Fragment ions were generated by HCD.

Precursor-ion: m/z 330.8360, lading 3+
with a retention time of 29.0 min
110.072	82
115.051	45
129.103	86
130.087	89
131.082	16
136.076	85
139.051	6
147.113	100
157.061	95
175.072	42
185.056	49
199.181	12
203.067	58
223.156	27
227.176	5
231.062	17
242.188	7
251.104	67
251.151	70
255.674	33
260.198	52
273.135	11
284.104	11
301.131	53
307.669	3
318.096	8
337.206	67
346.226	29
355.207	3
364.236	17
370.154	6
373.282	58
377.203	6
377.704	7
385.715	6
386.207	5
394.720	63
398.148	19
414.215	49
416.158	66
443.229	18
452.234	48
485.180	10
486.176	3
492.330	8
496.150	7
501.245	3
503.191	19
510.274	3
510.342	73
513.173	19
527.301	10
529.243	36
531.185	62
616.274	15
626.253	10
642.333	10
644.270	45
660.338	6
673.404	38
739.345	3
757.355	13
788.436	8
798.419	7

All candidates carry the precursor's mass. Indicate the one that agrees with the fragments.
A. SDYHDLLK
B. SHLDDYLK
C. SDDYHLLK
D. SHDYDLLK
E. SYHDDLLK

Answer: C

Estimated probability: 0.99
Peaks accounted for: 110.072 [Imm-H], 129.103 [y1-H2O], 130.087 [y1-NH3], 136.076 [Imm-Y], 147.113 [y1], 175.072 [a2], 185.056 [b2-H2O], 199.181 [int(LL-CO)], 203.067 [b2], 223.156 [int(HL-CO)], 227.176 [int(LL)], 231.062 [int(DD)], 242.188 [y2-H2O], 251.151 [int(HL)], 255.674 [y4²⁺], 260.198 [y2], 273.135 [int(YH-CO)], 301.131 [int(YH)], 318.096 [b3], 337.206 [y5²⁺], 364.236 [int(HLL)], 373.282 [y3], 385.715 [y6-H2O²⁺], 386.207 [y6-NH3²⁺], 394.720 [y6²⁺], 414.215 [int(YHL)], 416.158 [int(DYH)], 443.229 [y7-H2O²⁺], 452.234 [y7²⁺], 492.330 [y4-H2O], 510.342 [y4], 527.301 [int(YHLL)], 529.243 [int(DYHL)], 531.185 [int(DDYH)], 673.404 [y5], 788.436 [y6]